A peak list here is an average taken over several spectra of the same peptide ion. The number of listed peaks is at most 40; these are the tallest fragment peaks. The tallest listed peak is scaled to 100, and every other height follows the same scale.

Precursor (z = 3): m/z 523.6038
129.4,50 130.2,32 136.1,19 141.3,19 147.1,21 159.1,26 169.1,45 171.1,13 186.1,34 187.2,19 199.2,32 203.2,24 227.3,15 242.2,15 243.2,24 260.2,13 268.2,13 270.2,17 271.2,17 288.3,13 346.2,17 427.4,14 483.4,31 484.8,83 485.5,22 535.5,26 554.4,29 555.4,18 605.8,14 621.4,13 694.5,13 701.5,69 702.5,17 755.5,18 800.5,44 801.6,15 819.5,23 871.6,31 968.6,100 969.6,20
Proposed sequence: AGGQWTPAVFAHAQK - almost certain
Formula: C72H105N21O19
Calculated mass: 1567.7896 Da
Intensity explained: 54%
Bond coverage: 10 of 14
Order not fixed by the main ion series: A1-G3, Q4-W5, A13-Q14
Explained peaks: 147.1 -> y1, 159.1 -> imm(W), 186.1 -> b3, 242.2 -> y4++, 346.2 -> y3, 483.4 -> y4, 484.8 -> y9++, 535.5 -> y10++, 554.4 -> y5, 701.5 -> y6, 702.5 -> y6 isotope, 800.5 -> y7, 801.6 -> y7 isotope, 871.6 -> y8, 968.6 -> y9, 969.6 -> y9 isotope

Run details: Species: Zea mays. For these spectra the fragmentation method was HCD. Low-resolution MS/MS; allow 0.5 m/z on fragment masses.